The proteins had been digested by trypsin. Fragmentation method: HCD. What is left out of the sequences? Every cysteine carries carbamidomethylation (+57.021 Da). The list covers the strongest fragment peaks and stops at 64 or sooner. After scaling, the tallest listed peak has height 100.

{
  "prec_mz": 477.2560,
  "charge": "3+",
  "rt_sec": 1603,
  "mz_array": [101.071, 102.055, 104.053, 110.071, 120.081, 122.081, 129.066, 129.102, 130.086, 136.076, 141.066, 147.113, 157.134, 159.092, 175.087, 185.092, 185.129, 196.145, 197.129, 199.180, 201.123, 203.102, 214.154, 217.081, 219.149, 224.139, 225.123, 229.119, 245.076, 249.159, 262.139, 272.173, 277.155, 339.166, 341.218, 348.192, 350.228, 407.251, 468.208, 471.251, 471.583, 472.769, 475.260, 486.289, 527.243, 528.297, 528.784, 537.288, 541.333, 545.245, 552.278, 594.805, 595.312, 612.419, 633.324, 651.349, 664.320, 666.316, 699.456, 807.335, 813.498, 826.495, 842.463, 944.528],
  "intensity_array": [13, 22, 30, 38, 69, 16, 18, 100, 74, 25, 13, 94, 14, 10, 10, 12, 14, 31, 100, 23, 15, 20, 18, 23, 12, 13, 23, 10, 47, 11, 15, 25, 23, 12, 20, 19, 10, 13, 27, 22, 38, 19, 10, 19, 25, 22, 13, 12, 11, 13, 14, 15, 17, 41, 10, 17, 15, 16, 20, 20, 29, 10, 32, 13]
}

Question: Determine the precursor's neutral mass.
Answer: 1428.746 Da. Working: subtract the proton mass 1.00728 from the m/z, then multiply by 3.

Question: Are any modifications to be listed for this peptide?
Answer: No, nothing to report.

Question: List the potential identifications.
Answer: QLDEMNSPRIVK, 99%

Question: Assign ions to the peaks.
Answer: 147.113 (y1), 612.419 (y5), 699.456 (y6), 350.228 (y6^2), 813.498 (y7), 407.251 (y7^2), 944.528 (y8), 472.769 (y8^2), 537.288 (y9^2), 594.805 (y10^2), 651.349 (y11^2), 129.102 (y1-H2O), 130.086 (y1-NH3), 341.218 (y6-H2O^2), 528.297 (y9-H2O^2), 528.784 (y9-NH3^2), 224.139 (b2-H2O), 225.123 (b2-NH3), 339.166 (b3-H2O), 468.208 (b4-H2O), 527.243 (b9-H2O^2), 633.324 (b11-H2O^2), 101.071 (a1), 214.154 (a2), 471.251 (parent-H2O^3), 471.583 (parent-NH3^3), 185.092 (int(SP)), 201.123 (int(LD-CO)), 217.081 (int(DE-CO)), 229.119 (int(LD)), 245.076 (int(DE)), 102.055 (imm. E), 104.053 (imm. M), 595.312 (y10^2+i)

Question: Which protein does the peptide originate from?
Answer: Sulfotransferase 1E1 (SULT1E1, P49888), residues 94 to 105.